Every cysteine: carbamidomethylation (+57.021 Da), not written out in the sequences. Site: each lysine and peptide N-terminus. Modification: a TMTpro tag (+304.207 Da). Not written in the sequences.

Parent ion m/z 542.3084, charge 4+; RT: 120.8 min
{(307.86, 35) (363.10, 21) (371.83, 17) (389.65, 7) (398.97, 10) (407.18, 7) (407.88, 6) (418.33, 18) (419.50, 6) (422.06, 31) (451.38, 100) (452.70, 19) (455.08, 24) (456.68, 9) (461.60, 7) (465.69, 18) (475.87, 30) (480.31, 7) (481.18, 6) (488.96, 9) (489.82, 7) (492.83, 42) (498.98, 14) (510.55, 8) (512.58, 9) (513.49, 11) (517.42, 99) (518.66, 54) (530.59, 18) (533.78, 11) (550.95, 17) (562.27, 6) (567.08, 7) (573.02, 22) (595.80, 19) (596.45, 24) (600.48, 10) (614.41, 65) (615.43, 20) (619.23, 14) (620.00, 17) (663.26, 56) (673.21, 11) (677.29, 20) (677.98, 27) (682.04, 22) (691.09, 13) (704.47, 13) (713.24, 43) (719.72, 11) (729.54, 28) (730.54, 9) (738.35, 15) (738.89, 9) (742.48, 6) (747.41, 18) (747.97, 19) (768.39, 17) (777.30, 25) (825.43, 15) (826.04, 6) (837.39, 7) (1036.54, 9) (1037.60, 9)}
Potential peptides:
- LVPDLSNFYAQYK - confident
Modified residues: only the fixed ones
Elemental formula: C90[13C]14H158N18[15N]4O27
Calculated monoisotopic mass: 2165.2018 Da
Error: +1.2 ppm
Share of listed intensity explained: 48%
Cleavages seen: 9 of 12
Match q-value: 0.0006
Taxon: Mus musculus
Measured neutral mass: 2165.204 Da
Termini: one end was not made by the enzyme
What each peak is:
ion	m/z
y_1	451.38
b_2	517.42
y_2	614.41
y_8++	663.26
b_10++	713.24
y_2++ or b_3++	307.86
b_4	729.54
b_11++ or y_10++	777.30
b_3-H2O or y_2-H2O	596.45
y_2 isotope	615.43
b_8++	595.80
b_1	418.33
y_3++	371.83
y_11++	825.43
b_7-H2O++	513.49
y_9++	719.72
b_4 isotope	730.54
y_5++	488.96
b_1 isotope	419.50
y_6++	562.27
y_3	742.48

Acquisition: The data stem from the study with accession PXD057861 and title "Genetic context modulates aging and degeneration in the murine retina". The sample material stems from Mus musculus. Recorded for this sample: material: retina; mixed conditions: nine mouse strains at 4, 12 and 18 months, both sexes, plus pooled carrier channel. Cleavage enzyme: trypsin. Instrument: Orbitrap Eclipse; fragmentation: CID. Fragment masses are of low resolution, good to about 0.5 m/z.